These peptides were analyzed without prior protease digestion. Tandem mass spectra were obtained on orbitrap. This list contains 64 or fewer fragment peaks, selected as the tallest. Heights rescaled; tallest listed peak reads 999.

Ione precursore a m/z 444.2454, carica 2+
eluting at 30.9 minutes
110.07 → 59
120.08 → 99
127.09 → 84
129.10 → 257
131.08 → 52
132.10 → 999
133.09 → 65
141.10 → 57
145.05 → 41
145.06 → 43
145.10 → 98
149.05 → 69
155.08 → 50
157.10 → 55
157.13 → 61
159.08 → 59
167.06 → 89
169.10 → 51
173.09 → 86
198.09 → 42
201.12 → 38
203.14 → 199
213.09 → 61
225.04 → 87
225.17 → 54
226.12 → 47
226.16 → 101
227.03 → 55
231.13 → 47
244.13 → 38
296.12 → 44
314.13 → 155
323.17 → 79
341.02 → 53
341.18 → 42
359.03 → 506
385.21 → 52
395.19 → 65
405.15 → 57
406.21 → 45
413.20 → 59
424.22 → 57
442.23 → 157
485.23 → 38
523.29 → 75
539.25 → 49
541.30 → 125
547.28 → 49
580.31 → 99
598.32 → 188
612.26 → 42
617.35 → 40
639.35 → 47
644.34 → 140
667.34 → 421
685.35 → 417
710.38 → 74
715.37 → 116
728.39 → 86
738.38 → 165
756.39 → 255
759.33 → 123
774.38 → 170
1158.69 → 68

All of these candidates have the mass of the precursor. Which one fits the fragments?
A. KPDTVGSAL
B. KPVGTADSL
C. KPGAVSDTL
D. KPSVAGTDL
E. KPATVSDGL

The answer is A, KPDTVGSAL. Count the b and y ions that match: 9 for A, 3 for B, 3 for C, 3 for D and 3 for E.

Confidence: almost certain
What each peak is: y1+ at 132.10 | b7-H2O+ at 667.34 | b7+ at 685.35 | int. VG-CO at 129.10 | b8+ at 756.39 | y2+ at 203.14 | b6+ at 598.32 | b8-H2O+ at 738.38 | b4+ at 442.23 | int. PDT at 314.13 | b5+ at 541.30 | b2+ at 226.16 | b6-H2O+ at 580.31 | a8+ at 728.39 | b3-H2O+ at 323.17 | b5-H2O+ at 523.29 | int. PD at 213.09 | int. PDTV at 413.20 | int. SA at 159.08 | b4-H2O+ at 424.22 | int. VG at 157.10 | int. SA-CO at 131.08 | int. VGS-H2O at 226.12 | int. PDT-H2O at 296.12 | int. GS at 145.06 | b3+ at 341.18 | int. TV at 201.12 | int. VGS at 244.13